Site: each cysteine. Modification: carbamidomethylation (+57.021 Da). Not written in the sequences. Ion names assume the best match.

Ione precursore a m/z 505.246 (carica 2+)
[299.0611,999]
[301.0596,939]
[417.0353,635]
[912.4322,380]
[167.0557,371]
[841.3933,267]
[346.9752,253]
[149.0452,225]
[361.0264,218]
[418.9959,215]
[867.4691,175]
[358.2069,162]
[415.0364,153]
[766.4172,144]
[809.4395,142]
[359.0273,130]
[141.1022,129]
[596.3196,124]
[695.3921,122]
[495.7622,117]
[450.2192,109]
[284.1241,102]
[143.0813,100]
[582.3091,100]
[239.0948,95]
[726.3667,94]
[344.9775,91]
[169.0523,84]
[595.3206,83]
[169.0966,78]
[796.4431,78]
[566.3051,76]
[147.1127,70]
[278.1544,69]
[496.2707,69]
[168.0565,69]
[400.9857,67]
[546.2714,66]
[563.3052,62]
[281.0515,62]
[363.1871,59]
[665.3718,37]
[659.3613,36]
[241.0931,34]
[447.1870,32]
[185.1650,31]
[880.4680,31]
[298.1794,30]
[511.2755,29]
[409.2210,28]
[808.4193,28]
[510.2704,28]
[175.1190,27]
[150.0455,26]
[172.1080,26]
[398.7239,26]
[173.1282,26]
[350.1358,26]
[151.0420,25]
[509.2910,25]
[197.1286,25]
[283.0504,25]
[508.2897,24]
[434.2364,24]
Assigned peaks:
  141.10 a2
  147.11 y1
  169.10 b2
  284.12 b3
  363.19 y3
  447.19 b4
  450.22 y4
  546.27 y5-NH3
  563.31 y5
  726.37 y6
  841.39 y7
  912.43 y8
Rank 1: PADYLSSEK [0.99]
Mods: none
Elemental formula: C44H68N10O17
Intensity explained: 18%
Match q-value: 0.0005
Neutral mass: 1008.477 Da
Specificity: one end was not made by the enzyme
Order taken from the database: S7-E8

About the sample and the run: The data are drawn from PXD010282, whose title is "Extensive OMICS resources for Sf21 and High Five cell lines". Organisms in this study: Spodoptera frugiperda and Trichoplusia ni. Conditions of this sample: strain: High Five; material: cells; extract: tryptic peptides, high pH reversed-phase prefractionated; method: MaxQuant Andromeda peak list, HCD FTMS. Digest: trypsin. Note that fragments of known charge are reported as if singly charged.